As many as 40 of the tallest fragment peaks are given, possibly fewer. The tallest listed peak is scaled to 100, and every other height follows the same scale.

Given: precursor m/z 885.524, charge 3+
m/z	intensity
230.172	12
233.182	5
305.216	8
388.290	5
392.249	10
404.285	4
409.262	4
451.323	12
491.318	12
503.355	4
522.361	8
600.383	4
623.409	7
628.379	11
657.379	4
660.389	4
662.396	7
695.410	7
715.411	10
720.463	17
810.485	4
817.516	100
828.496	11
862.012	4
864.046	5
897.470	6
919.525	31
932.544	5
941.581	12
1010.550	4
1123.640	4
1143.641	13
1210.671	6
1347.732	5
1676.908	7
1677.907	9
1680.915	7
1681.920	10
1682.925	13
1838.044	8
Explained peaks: 817.516 y5, 919.525 b11++, 720.463 y4, 1143.641 b8, 491.318 b2, 451.323 y1, 941.581 b6, 628.379 b3, 828.496 b5, 715.411 b4, 392.249 b1, 522.361 y2, 305.216 intact tag, 1838.044 b11, 623.409 y3, 695.410 int. DFK[TMTpro], 932.544 y6, 409.262 y5++, 862.012 b10++, 810.485 b5-H2O, 600.383 a3, 1123.640 y15-NH3++
ID: [TMTpro]-SVHSLISDFK[TMTpro]DPPTAK[TMTpro] (99%)
Modifications: a TMTpro tag on the N-terminus, a TMTpro tag on K10 and a TMTpro tag on K16
Elemental formula: C102[13C]21H199N23[15N]6O34
Calculated monoisotopic mass: 2653.5261 Da
Cleavages seen: 13 of 15
Organism: Mus musculus
Residues the ladder does not order: S7-D8, F9-K10

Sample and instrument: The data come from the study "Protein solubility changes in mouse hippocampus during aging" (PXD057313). Organism(s): Mus musculus. Hippocampal tissue fractions run on short gels, in-gel trypsin digestion, TMT18-plex labelling, pooled, basic pH RP fractionation, nano C18 90 min gradient LC-MS/MS on Orbitrap Exploris 480, data-dependent HCD. Sample conditions: run type: fraction series; material: hippocampus; fraction: 20. The protease here was trypsin. Note that the data were acquired on Orbitrap Exploris 480 with HCD fragmentation.